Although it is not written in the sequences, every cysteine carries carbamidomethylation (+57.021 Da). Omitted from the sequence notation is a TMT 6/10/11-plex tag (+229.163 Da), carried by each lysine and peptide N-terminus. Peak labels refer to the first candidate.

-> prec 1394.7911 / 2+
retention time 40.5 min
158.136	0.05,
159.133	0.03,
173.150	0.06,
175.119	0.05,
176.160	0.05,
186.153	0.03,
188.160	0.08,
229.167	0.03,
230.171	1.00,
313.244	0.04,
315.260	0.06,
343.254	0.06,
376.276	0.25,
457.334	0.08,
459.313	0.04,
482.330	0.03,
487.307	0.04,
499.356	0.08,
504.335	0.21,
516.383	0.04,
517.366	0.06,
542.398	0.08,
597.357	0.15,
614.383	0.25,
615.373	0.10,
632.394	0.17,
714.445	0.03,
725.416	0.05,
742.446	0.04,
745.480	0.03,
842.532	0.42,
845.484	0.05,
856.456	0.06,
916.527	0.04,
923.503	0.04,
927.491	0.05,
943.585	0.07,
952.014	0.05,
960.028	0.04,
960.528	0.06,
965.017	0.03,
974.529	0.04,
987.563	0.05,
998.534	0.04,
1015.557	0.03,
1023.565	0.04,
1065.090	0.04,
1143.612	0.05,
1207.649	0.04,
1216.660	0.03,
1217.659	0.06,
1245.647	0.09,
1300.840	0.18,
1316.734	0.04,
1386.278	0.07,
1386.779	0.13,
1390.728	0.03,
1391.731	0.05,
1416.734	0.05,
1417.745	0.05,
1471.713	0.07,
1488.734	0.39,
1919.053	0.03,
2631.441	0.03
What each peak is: y1+ +K 376.276; y2+ +Q 504.335; y3+ +Q 632.394; y4+ +L 745.480; y5+ +P 842.532; y6+ +T 943.585; y7+ +K 1300.840; b1+ +I 343.254; b2+ +R 499.356; b3+ +D 614.383; b4+ +Q 742.446; b7+ +MAA 1015.557; b9+ +TE 1245.647; b11+ +QD 1488.734; b12++ +K 923.503; y2-NH3+ 487.307; y3-NH3+ 615.373; b2-NH3+ 482.330; b3-NH3+ 597.357; b4-NH3+ 725.416; b5-NH3+ 856.456; b6-NH3+ 927.491; b7-NH3+ 998.534; b11-NH3+ 1471.713; b13-H2O++ 965.017; a1+ 315.260; a4+ 714.445; a7+ 987.563; a9+ 1217.659; p-NH3++ 1386.278; int KT 459.313; cleaved tag 230.171; p-NH3++ M+1 1386.779
Ranking: {"IRDQMAATEQDKTPLQQK": 0.99}
Theoretical neutral mass: 2787.5521 Da | Share of listed intensity explained: 75% | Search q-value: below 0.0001 | Protein match: Sarcoplasmic/endoplasmic reticulum calcium ATPase 1 (Atp2a1, Q8R429) | Protein's organism: Mus musculus | Measured neutral mass: 2787.568 Da | Stretches of unproven order: M5-A7, T8-E9, Q10-D11

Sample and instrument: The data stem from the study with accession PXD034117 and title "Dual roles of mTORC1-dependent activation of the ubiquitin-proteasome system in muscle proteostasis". Origin (species): Mus musculus. Experimental condition: material: skeletal muscle. Protein digestion was performed with trypsin. Recorded on Q Exactive HF.